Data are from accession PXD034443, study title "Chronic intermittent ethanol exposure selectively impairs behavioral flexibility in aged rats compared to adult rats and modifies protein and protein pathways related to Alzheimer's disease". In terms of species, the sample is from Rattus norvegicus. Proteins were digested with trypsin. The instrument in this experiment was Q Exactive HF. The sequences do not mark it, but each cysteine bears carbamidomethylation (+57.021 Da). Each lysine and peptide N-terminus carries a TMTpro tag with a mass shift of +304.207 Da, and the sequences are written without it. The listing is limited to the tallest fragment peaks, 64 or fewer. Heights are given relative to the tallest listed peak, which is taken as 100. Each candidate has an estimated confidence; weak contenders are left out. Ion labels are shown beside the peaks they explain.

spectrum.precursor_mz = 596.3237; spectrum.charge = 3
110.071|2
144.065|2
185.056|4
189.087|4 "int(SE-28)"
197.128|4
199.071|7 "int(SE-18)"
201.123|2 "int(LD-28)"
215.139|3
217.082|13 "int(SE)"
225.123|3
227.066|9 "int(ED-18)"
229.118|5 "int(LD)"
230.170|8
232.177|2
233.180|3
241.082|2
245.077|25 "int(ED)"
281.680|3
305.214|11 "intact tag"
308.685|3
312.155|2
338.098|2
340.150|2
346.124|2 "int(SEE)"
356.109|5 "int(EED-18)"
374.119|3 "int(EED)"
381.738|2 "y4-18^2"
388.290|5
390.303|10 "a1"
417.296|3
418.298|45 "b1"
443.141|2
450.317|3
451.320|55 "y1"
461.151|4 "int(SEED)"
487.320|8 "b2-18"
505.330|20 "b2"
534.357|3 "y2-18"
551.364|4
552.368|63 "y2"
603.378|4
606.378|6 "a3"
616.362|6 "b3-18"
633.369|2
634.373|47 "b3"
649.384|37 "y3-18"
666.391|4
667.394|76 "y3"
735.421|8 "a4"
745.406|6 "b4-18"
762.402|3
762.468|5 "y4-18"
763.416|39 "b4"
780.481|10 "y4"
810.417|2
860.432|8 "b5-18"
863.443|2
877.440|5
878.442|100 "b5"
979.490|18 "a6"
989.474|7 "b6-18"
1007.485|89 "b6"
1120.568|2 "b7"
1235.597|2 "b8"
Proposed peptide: ISEEDELDTK (0.99)
Molecular formula: C64[13C]14H129N13[15N]4O29; Calculated mass: 1785.9493 Da; Precursor error: -0.0 ppm; Intensity explained: 90%; Bond coverage: 9 of 9; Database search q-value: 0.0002; Organism: Rattus norvegicus